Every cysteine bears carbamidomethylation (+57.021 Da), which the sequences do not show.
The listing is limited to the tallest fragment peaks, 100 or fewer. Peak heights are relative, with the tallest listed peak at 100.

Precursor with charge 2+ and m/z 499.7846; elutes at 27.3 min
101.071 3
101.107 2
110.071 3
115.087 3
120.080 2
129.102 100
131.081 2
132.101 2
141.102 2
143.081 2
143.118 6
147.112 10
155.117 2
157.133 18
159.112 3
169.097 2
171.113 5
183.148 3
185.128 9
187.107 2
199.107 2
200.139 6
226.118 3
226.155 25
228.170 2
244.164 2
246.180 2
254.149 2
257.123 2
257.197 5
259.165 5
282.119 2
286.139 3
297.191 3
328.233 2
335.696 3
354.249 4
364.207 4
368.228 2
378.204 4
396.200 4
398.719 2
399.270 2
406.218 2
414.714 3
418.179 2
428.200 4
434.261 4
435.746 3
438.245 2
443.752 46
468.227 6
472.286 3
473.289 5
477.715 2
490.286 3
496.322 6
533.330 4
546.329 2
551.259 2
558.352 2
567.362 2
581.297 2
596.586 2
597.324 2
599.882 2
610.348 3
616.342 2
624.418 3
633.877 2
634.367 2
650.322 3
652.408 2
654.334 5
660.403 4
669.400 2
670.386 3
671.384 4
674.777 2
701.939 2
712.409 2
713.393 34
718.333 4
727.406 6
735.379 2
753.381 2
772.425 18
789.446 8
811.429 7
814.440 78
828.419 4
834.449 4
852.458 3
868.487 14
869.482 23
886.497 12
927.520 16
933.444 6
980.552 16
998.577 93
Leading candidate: ALSGHVSTVK
Match probability: 99%
Alternatives: nothing close
PTMs: none
Molecular formula: C43H75N13O14
Monoisotopic mass: 997.5556 Da
Explained intensity: 37%
Protein: Inversin (INVS, Q9Y283)
Residues: 365-374
Species: Homo sapiens
Fragment annotation: 101.107 -> Imm-K, 110.071 -> Imm-H, 129.102 -> y1-18, 147.112 -> y1, 157.133 -> a2, 185.128 -> b2, 228.170 -> y2-18, 244.164 -> a3, 246.180 -> y2, 254.149 -> b3-18, 282.119 -> int SGH, 335.696 -> y6^2, 364.207 -> y7^2, 398.719 -> y8-18^2, 434.261 -> y4, 533.330 -> y5, 670.386 -> y6, 727.406 -> y7, 735.379 -> b8-18, 753.381 -> b8, 814.440 -> y8, 834.449 -> b9-18, 852.458 -> b9, 927.520 -> y9

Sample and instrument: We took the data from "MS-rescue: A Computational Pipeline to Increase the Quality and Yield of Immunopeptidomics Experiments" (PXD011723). Sample species: Homo sapiens. Conditions of this sample: strain: Jurkat; material: cells; health: T-cell acute lymphoblastic leukemia; treatment: lysis with Triton X-100; dose: 0.113% (w/v); detergent concentration: high relative to critical micelle concentration; extract: HLA class I immunoprecipitation (W6/32); fraction: pooled odd fractions. No protease was added before measurement. MS/MS acquired on Orbitrap Fusion Lumos.